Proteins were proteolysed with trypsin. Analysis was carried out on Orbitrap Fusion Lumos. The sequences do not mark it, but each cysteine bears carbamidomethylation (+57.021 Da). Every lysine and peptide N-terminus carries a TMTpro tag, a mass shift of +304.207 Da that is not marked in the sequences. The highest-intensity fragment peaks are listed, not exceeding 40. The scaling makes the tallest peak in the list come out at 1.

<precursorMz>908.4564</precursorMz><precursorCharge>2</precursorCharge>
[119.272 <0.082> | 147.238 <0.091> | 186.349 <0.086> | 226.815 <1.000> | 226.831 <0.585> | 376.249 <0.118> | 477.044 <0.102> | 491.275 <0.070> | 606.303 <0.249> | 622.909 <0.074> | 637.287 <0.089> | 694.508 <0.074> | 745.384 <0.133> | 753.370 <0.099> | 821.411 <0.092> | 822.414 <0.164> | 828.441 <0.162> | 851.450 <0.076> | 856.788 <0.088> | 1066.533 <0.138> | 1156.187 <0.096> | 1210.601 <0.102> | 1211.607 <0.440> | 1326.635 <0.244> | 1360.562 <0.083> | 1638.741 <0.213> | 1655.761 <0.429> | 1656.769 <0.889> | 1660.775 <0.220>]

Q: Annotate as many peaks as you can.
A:
b1 376.249
b2 491.275
b3 606.303
y5 637.287
b4 753.370
y7 821.411
b7 1066.533
y10 1210.601

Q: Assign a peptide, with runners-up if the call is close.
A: ADDFIEALFARED
Confidence in the match: high, 99%